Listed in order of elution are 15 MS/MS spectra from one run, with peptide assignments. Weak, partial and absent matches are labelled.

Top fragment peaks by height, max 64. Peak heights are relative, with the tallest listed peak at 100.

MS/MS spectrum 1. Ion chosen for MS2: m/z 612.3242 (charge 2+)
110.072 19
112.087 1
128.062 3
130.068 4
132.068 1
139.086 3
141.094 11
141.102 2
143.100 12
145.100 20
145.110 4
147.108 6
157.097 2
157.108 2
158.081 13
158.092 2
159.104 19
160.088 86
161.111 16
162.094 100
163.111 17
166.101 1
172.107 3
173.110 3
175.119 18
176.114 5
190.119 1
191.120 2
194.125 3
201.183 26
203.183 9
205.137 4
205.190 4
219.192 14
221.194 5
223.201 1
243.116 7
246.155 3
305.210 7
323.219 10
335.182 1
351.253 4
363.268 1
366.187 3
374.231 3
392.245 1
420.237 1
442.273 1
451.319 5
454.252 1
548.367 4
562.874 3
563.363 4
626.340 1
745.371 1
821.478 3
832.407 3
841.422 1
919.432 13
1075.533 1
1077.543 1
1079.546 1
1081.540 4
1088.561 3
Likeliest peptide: (itraq8)-SSFSQHAR
Estimated confidence: 0.80
Alternative assignments: anything else (0.20)
Marked peaks: 175.119 y_1 +R | 246.155 y_2 +A | 745.371 y_6 | 832.407 y_7 +S | 392.245 b_1 +(itraq8)-S | 626.340 b_3 +SF | 841.422 b_5 +SQ | 157.108 y_1-H2O | 158.092 y_1-NH3 | 366.187 y_3-NH3 | 110.072 H immonium | 112.087 R-NH3 immonium | 305.210 whole tag

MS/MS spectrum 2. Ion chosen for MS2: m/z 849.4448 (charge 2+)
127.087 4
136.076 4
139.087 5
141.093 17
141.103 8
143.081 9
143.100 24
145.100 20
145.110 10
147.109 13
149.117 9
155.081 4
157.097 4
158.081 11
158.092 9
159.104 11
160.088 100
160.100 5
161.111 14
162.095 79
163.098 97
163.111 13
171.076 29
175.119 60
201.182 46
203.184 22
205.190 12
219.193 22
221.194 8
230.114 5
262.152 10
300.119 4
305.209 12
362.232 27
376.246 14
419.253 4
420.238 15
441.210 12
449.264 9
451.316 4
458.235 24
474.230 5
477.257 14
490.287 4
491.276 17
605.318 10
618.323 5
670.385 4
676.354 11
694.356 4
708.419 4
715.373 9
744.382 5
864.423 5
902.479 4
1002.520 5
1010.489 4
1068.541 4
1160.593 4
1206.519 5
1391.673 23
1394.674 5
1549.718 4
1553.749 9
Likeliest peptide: (itraq8)-GSSSATSVSAVPADR picked at isotope +2
Estimated confidence: 0.99
Marked peaks: 175.119 y_1 +R | 458.235 y_4 +PAD | 715.373 y_7 +SAV | 1002.520 y_10 +TSV | 1160.593 y_12 +SA | 362.232 b_1 +(itraq8)-G | 449.264 b_2 +S | 694.356 b_5 +SSA | 1068.541 b_9 | 158.092 y_1-NH3 | 441.210 y_4-NH3 | 605.318 b_4-H2O | 676.354 b_5-H2O | 864.423 b_7-H2O

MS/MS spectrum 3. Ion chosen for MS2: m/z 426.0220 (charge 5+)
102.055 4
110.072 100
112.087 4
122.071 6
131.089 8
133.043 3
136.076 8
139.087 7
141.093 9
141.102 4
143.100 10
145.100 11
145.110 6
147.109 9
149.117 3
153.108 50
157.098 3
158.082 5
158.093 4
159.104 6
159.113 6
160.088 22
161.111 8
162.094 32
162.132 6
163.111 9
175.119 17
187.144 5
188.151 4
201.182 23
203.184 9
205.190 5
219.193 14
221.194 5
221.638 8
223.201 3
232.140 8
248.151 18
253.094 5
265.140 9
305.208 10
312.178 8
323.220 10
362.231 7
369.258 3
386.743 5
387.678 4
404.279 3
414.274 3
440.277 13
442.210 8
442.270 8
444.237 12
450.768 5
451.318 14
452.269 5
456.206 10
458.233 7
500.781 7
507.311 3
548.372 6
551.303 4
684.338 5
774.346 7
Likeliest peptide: (itraq8)-GC(cam)HDHLTLSVSRPEGR picked at isotope +1
Estimated confidence: 0.99
Marked peaks: 175.119 y_1 +R | 232.140 y_2 +G | 458.233 y_4 +PE | 444.237 y_8^2+ | 500.781 y_9^2+ +L | 551.303 y_10^2+ +T | 362.231 b_1 +(itraq8)-G | 774.346 b_4 +C(cam)HD | 387.678 b_4^2+ | 456.206 b_5^2+ +H | 158.093 y_1-NH3 | 684.338 y_6-NH3 | 102.055 E immonium | 110.072 H immonium | 112.087 R-NH3 immonium | 133.043 C(cam) immonium

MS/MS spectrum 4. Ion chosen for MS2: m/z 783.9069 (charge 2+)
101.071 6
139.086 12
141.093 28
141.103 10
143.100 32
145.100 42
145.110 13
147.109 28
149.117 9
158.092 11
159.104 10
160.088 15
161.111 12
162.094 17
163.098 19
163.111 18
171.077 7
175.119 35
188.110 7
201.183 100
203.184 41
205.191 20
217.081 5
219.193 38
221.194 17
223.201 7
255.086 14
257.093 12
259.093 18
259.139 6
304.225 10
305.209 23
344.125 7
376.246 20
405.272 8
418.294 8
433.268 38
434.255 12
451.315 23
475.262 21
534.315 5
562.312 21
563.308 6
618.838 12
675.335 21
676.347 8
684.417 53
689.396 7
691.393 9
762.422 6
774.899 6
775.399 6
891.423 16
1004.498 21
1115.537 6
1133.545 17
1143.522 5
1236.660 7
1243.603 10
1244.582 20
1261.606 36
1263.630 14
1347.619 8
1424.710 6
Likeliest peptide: (itraq8)-QELSEAEQATR picked at isotope +1
Estimated confidence: 0.99
Marked peaks: 175.119 y_1 +R | 475.262 y_4 +QAT | 675.335 y_6 +AE | 891.423 y_8 +SE | 1004.498 y_9 +L | 1133.545 y_10 +E | 433.268 b_1 +(itraq8)-Q | 562.312 b_2 +E | 762.422 b_4 +LS | 158.092 y_1-NH3 | 259.139 y_2-NH3 | 1115.537 y_10-H2O | 405.272 a_1 | 534.315 a_2 | 774.899 p-NH3^2+ | 101.071 Q immonium | 305.209 whole tag | 775.399 p-NH3^2+ isotope

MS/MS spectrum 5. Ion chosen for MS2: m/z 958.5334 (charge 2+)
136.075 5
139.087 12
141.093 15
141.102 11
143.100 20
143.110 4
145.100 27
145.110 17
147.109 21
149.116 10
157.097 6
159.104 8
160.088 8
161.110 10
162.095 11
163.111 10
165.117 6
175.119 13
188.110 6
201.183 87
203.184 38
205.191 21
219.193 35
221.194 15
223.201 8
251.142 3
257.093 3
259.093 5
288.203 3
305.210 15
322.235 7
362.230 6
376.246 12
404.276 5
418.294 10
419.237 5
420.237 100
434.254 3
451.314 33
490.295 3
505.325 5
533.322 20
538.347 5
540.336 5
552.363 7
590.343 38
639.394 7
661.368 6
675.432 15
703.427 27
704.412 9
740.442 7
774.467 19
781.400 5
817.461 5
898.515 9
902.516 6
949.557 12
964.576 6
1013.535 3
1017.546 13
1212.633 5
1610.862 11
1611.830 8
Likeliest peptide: (itraq8)-DLGLAQDSATSTK(itraq8) picked at isotope +1
Estimated confidence: 0.99
Marked peaks: 451.314 y_1 +K(itraq8) | 552.363 y_2 +T | 639.394 y_3 +S | 740.442 y_4 +T | 898.515 y_6 +SA | 1013.535 y_7 +D | 1212.633 y_9 +AQ | 420.237 b_1 +(itraq8)-D | 533.322 b_2 +L | 590.343 b_3 +G | 703.427 b_4 +L | 774.467 b_5 +A | 902.516 b_6 +Q | 1017.546 b_7 +D | 505.325 a_2 | 675.432 a_4 | 305.210 whole tag

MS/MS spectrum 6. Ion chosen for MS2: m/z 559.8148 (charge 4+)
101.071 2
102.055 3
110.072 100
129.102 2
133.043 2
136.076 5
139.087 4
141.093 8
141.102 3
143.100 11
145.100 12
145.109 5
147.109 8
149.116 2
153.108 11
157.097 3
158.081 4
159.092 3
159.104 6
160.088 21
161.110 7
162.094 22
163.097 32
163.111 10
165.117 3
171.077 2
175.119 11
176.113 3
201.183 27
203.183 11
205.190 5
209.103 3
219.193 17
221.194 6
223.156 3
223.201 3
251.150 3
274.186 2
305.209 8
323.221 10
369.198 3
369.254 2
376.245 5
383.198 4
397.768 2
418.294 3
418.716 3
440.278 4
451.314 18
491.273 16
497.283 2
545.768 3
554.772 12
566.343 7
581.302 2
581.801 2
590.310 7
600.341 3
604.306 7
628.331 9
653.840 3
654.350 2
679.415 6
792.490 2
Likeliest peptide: (itraq8)-ADHHATNGVVHLIDK(itraq8) picked at isotope +1
Estimated confidence: 0.99
Marked peaks: 451.314 y_1 +K(itraq8) | 566.343 y_2 +D | 376.245 b_1 +(itraq8)-A | 491.273 b_2 +D | 628.331 b_3 +H | 383.198 b_4^2+ +H | 418.716 b_5^2+ +A | 554.772 b_8^2+ +TNG | 604.306 b_9^2+ +V | 653.840 b_10^2+ +V | 545.768 b_8-H2O^2+ | 600.341 a_3 | 110.072 H immonium | 305.209 whole tag

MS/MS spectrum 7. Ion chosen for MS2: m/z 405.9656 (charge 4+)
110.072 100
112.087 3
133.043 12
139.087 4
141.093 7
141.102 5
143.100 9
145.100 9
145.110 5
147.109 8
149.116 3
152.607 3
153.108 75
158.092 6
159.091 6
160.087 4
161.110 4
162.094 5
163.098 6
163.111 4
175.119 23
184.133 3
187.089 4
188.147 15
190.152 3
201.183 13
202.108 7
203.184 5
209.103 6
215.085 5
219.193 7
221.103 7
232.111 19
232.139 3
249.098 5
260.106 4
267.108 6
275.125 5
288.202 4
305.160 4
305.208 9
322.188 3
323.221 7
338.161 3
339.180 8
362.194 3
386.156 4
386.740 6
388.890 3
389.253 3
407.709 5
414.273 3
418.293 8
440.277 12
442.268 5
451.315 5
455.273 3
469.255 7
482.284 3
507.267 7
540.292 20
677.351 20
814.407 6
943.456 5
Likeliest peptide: (itraq8)-IC(cam)VEHHAFFR picked at isotope +1
Estimated confidence: 0.99
Marked peaks: 175.119 y_1 +R | 322.188 y_2 +F | 469.255 y_3 +F | 540.292 y_4 +A | 677.351 y_5 +H | 339.180 y_5^2+ | 814.407 y_6 +H | 407.709 y_6^2+ | 943.456 y_7 +E | 418.293 b_1 +(itraq8)-I | 158.092 y_1-NH3 | 305.160 y_2-NH3 | 110.072 H immonium | 112.087 R-NH3 immonium | 133.043 C(cam) immonium

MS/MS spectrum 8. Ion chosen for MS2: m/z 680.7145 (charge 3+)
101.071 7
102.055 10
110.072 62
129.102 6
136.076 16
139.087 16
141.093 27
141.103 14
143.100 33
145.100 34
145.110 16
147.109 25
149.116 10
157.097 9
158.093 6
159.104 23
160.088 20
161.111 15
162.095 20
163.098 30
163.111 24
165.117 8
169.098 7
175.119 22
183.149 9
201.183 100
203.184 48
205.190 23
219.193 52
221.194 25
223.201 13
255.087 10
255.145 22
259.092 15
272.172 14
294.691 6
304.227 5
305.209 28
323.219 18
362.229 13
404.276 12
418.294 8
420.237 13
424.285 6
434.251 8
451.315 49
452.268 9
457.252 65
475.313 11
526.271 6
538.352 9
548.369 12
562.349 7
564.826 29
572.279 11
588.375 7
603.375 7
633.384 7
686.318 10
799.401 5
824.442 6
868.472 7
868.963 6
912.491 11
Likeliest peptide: (itraq8)-FK(itraq8)EDLLNN(deam)GQPR
Estimated confidence: 0.99
Marked peaks: 175.119 y_1 +R | 272.172 y_2 +P | 457.252 y_4 +GQ | 572.279 y_5 +N(deam) | 686.318 y_6 +N | 799.401 y_7 +L | 912.491 y_8 +L | 564.826 b_4^2+ | 158.093 y_1-NH3 | 255.145 y_2-NH3 | 424.285 a_1 | 101.071 Q immonium | 102.055 E immonium

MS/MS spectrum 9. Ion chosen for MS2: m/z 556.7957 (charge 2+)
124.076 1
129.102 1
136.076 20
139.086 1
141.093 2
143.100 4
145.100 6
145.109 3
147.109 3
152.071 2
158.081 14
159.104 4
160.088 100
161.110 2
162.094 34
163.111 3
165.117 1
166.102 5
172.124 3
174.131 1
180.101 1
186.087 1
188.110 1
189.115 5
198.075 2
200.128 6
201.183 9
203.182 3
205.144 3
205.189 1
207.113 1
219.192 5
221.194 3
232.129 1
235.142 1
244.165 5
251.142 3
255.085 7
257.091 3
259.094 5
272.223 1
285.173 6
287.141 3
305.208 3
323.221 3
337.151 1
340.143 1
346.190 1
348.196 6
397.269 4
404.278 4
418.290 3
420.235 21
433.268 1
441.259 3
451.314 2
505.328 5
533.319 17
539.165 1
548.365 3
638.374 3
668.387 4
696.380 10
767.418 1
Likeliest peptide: (itraq8)-DLYANNV
Estimated confidence: 0.95
Marked peaks: 232.129 y_2 +NV | 420.235 b_1 +(itraq8)-D | 533.319 b_2 +L | 696.380 b_3 +Y | 767.418 b_4 +A | 505.328 a_2 | 668.387 a_3 | 136.076 Y immonium | 305.208 whole tag

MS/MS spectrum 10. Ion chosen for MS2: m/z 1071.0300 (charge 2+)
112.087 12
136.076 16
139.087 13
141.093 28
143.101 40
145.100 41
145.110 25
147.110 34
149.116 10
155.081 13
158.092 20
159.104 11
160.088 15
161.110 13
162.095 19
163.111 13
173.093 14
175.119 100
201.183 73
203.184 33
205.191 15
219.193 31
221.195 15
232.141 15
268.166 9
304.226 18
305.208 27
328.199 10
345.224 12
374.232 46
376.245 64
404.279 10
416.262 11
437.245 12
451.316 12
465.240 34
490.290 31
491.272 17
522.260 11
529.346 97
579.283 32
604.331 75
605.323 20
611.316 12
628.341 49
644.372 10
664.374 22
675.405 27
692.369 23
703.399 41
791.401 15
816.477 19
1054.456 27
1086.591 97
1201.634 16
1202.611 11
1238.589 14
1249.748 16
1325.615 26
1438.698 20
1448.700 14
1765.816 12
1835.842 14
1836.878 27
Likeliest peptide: (itraq8)-C(cam)GGLSC(cam)N(deam)GAAATADLALGR picked at isotope +1
Estimated confidence: 0.90
Marked peaks: 175.119 y_1 +R | 232.141 y_2 +G | 345.224 y_3 +L | 416.262 y_4 +A | 529.346 y_5 +L | 644.372 y_6 +D | 1086.591 y_12 | 465.240 b_1 +(itraq8)-C(cam) | 522.260 b_2 +G | 579.283 b_3 +G | 692.369 b_4 +L | 1054.456 b_7 +SC(cam)N(deam) | 158.092 y_1-NH3 | 328.199 y_3-NH3 | 437.245 a_1 | 664.374 a_4 | 112.087 R-NH3 immonium

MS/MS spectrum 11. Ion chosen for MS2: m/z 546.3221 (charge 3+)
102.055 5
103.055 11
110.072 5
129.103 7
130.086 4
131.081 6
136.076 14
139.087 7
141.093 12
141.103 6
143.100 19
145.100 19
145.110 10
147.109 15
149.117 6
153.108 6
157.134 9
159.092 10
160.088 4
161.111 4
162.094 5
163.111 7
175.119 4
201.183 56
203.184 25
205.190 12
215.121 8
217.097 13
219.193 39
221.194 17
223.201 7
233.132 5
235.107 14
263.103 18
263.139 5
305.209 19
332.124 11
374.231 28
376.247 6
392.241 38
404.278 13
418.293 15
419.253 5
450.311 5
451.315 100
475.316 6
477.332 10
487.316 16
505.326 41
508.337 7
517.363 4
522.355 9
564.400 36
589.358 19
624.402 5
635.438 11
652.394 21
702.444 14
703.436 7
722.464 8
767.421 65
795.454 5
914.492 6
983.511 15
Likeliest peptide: (itraq8)-SIFDFSALK(itraq8) picked at isotope +1
Estimated confidence: 0.99
Marked peaks: 451.315 y_1 +K(itraq8) | 564.400 y_2 +L | 635.438 y_3 +A | 722.464 y_4 +S | 392.241 b_1 +(itraq8)-S | 505.326 b_2 +I | 652.394 b_3 +F | 767.421 b_4 +D | 914.492 b_5 +F | 487.316 b_2-H2O | 983.511 b_6-H2O | 477.332 a_2 | 624.402 a_3 | 305.209 whole tag

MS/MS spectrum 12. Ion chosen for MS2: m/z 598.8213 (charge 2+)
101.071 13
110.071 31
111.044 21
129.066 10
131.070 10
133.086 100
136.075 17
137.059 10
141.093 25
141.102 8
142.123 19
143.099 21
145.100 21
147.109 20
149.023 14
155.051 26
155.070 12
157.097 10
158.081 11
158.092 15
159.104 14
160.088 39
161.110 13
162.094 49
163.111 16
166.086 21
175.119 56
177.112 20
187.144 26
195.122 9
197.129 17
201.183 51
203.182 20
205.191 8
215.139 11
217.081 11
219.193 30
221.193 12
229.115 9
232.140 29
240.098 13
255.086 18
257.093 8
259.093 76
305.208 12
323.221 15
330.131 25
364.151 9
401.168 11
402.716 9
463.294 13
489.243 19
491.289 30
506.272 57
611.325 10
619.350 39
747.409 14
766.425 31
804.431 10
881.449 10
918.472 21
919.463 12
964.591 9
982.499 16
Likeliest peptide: (itraq8)-WQQGNIF
Estimated confidence: 0.80
Alternative assignments: anything else (0.20)
Marked peaks: 166.086 y_1 +F | 491.289 b_1 +(itraq8)-W | 619.350 b_2 +Q | 747.409 b_3 +Q | 804.431 b_4 +G | 918.472 b_5 +N | 463.294 a_1 | 101.071 Q immonium

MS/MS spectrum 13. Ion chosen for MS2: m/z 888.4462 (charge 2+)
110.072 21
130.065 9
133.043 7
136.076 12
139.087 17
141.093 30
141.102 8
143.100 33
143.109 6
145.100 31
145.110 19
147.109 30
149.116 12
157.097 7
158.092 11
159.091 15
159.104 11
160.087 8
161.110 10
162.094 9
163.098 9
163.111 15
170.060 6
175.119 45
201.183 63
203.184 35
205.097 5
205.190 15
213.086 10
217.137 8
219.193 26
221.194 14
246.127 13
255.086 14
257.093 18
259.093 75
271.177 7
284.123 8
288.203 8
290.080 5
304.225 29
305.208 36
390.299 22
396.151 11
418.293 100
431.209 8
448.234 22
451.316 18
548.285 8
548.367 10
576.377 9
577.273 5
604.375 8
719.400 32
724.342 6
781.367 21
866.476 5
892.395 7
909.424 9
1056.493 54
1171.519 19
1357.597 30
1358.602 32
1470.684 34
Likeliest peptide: (itraq8)-LWDFQGFEC(cam)IR picked at isotope +1
Estimated confidence: 0.99
Marked peaks: 175.119 y_1 +R | 288.203 y_2 +I | 448.234 y_3 +C(cam) | 577.273 y_4 +E | 724.342 y_5 +F | 781.367 y_6 +G | 909.424 y_7 +Q | 1056.493 y_8 +F | 1171.519 y_9 +D | 1357.597 y_10 +W | 418.293 b_1 +(itraq8)-L | 604.375 b_2 +W | 719.400 b_3 +D | 866.476 b_4 +F | 158.092 y_1-NH3 | 271.177 y_2-NH3 | 431.209 y_3-NH3 | 892.395 y_7-NH3 | 390.299 a_1 | 576.377 a_2 | 133.043 C(cam) immonium | 159.091 W immonium | 1358.602 y_10 isotope

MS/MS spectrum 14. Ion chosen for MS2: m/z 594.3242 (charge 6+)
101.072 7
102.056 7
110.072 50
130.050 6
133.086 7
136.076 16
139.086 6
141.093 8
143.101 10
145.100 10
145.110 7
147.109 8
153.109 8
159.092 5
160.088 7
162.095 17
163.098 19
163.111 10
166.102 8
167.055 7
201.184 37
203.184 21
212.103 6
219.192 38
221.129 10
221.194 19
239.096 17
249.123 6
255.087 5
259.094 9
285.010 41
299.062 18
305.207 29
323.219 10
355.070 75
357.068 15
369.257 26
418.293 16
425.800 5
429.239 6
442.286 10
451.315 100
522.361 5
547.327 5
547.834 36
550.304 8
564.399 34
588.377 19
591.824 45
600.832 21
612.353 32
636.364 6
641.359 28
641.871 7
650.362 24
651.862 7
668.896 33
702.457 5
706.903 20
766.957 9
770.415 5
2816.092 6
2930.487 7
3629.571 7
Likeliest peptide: (itraq8)-K(itraq8)IEDELITFVC(cam)ETASATC(cam)PVVHK(itraq8) picked at isotope +1
Estimated confidence: 0.90
Marked peaks: 451.315 y_1 +K(itraq8) | 588.377 y_2 +H | 442.286 y_5^2+ +PVV | 651.862 y_9^2+ | 369.257 b_1^2+ +(itraq8)-K(itraq8) | 425.800 b_2^2+ +I | 547.834 b_4^2+ +ED | 612.353 b_5^2+ +E | 668.896 b_6^2+ +L | 766.957 b_8-H2O^2+ | 102.056 E immonium | 110.072 H immonium

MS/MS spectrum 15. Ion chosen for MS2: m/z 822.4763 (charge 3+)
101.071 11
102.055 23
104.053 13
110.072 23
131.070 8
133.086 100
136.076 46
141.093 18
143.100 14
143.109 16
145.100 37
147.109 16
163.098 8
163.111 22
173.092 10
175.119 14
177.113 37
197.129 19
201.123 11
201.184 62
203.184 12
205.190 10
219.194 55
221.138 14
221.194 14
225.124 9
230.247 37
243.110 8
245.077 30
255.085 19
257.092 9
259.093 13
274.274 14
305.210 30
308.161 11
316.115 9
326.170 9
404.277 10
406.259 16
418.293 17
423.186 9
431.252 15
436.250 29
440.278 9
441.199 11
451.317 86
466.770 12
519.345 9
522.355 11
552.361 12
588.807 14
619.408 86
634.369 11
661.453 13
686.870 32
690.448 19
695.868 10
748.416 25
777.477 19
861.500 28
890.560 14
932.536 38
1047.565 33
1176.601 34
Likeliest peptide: (itraq8)-TLDNLADELTAILSAPAK(itraq8) picked at isotope +1
Estimated confidence: 0.99
Marked peaks: 451.317 y_1 +K(itraq8) | 522.355 y_2 +A | 619.408 y_3 +P | 690.448 y_4 +A | 777.477 y_5 +S | 890.560 y_6 +L | 406.259 b_1 +(itraq8)-T | 519.345 b_2 +L | 634.369 b_3 +D | 748.416 b_4 +N | 861.500 b_5 +L | 932.536 b_6 +A | 1047.565 b_7 +D | 1176.601 b_8 +E | 316.115 int. ADE | 102.055 E immonium

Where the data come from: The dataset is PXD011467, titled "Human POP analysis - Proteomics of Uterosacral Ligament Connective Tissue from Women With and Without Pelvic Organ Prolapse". The sample material stems from Homo sapiens. Experimental condition: material: uterosacral ligament connective tissue. Protease: trypsin. For these measurements the instrument was Q Exactive.